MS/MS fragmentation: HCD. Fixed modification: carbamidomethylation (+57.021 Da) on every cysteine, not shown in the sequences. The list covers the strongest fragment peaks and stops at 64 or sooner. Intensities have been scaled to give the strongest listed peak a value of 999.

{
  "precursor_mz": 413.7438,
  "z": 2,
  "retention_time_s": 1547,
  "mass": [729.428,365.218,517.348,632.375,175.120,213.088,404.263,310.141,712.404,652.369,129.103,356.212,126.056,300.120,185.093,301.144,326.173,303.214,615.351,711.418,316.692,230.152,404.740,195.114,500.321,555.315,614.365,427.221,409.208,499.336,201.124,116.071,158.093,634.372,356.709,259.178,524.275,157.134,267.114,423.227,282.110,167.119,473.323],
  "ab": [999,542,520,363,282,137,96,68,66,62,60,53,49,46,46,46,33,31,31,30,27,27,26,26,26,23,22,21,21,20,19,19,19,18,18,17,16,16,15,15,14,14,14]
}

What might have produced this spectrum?
PPDLTKR [high, 99%]

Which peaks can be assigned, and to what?
729.43 y6, 365.22 y6++, 517.35 y4, 632.38 y5, 175.12 y1, 213.09 int. PD, 404.26 y3, 310.14 b3, 712.40 y6-NH3, 652.37 b6, 356.21 y6-H2O++, 185.09 int. PD-CO, 326.17 int. PDL, 303.21 y2, 615.35 y5-NH3, 711.42 y6-H2O, 316.69 y5++, 230.15 int. TK, 404.74 precursor-H2O++, 195.11 b2, 500.32 y4-NH3, 555.32 int. PDLTK, 614.37 y5-H2O, 427.22 int. PDLT, 499.34 y4-H2O, 158.09 y1-NH3, 356.71 y6-NH3++, 259.18 y4++, 524.28 b5, 423.23 b4, 167.12 a2